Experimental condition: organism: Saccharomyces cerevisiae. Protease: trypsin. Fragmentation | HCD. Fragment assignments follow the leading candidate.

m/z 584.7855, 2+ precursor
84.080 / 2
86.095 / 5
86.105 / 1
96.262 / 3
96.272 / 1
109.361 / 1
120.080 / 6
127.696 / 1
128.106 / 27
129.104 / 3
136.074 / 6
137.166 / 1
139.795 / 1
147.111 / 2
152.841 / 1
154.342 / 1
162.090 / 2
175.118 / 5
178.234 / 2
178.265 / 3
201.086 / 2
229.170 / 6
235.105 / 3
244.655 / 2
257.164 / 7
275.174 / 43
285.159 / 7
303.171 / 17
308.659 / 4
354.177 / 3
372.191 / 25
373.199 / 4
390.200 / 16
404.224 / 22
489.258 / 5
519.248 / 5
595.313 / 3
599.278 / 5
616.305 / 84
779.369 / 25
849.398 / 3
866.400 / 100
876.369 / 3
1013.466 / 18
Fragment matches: 175.118 y1+ +R, 404.224 y3+ +TQ, 519.248 y4+ +D, 616.305 y5+ +P, 308.659 y5++, 779.369 y6+ +Y, 1013.466 y8+ +FS, 303.171 b2+ +(ac)-LF, 390.200 b3+ +S, 866.400 b7+, 599.278 y5-NH3+, 285.159 b2-H2O+, 372.191 b3-H2O+, 128.106 a1+, 275.174 a2+, 235.105 internal-FS, 86.095 L/I immonium, 120.080 F immonium, 136.074 Y immonium
Peptide call: (ac)-LFSYPDTQR
Conf.: probable
Formula: C53H77N13O17
Calculated monoisotopic mass: 1167.5560 Da
Precursor mass error: +0.3 ppm
Share of listed intensity explained: 87%